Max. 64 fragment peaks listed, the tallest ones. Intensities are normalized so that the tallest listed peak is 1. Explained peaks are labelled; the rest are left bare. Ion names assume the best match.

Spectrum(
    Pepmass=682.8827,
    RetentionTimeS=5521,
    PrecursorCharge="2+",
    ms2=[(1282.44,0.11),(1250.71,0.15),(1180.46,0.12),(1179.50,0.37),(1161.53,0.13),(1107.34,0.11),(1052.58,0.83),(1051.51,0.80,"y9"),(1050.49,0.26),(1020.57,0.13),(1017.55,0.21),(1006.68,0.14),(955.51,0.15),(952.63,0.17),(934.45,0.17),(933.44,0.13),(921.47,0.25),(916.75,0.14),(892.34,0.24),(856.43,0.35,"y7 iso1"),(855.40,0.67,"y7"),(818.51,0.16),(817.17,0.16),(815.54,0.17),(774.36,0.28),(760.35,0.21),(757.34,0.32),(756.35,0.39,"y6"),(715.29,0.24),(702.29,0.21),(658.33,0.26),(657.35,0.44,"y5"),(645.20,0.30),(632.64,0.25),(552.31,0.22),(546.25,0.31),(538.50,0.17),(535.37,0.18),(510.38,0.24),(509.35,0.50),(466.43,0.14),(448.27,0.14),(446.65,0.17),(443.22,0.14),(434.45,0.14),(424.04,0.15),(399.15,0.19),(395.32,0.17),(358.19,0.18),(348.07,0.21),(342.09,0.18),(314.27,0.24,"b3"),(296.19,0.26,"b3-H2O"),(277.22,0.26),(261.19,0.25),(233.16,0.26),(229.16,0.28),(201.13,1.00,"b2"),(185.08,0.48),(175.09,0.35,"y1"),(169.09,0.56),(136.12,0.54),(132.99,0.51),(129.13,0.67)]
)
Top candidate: EALPVVVFTFSR, confident, 99%
Modified residues: none
Chemical formula: C65H101N15O17
Theoretical neutral mass: 1363.7500 Da
Precursor mass error: +0.6 ppm
Share of listed intensity explained: 25%
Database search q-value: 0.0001
Observed mass: 1363.751 Da

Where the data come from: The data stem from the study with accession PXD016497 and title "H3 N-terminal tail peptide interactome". Taxon: Xenopus laevis. Conditions of this sample: material: egg extract; extract: biotinylated H3.3 N-terminal tail peptide pull-down, streptavidin beads. The proteins underwent trypsin digestion. Setup: Orbitrap Fusion, HCD. Expect fragment mass errors of up to 0.5 m/z.